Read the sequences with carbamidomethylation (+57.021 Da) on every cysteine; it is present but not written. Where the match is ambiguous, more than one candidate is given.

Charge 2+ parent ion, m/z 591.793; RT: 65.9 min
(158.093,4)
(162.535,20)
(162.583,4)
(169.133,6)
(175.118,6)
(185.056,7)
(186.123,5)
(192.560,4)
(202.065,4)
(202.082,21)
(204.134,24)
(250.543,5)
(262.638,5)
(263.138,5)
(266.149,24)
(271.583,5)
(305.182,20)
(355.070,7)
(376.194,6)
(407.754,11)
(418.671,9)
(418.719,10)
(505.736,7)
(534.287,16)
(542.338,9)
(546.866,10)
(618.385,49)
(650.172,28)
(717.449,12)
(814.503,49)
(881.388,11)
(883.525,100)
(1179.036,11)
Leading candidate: SNS[Phospho]PVTVLTGK (0.99)
Modified residues: phosphorylation on S3; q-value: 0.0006; Source protein: Protein SOGA3 (LOC113060064, A0A6P6LJ97); Residues: 42-52; Order taken from the database: S1-N2, T6-L8, G10-K11
Fragment assignments: b2-NH3 (185.056); y2-H2O (186.123); b2 (202.082); y2 (204.134); y3 (305.182); y8++ (407.754); y6 (618.385); y7 (717.449); y8 (814.503); y9-H3PO4 (883.525)

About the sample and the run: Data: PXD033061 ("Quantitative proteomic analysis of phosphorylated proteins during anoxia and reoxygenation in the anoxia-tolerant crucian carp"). organism=Carassius carassius. Brain tissue lysed, acetone-precipitated, reduced, alkylated and trypsin-digested; phosphopeptides enriched on TiO2; nano-LC C18 50 cm, 180 min gradient; Q Exactive data-dependent top-10 HCD, label-free quantitation. Sample conditions: material: brain; extract: phosphopeptides (TiO2 enrichment). enzyme=trypsin. MS instrument: Q Exactive.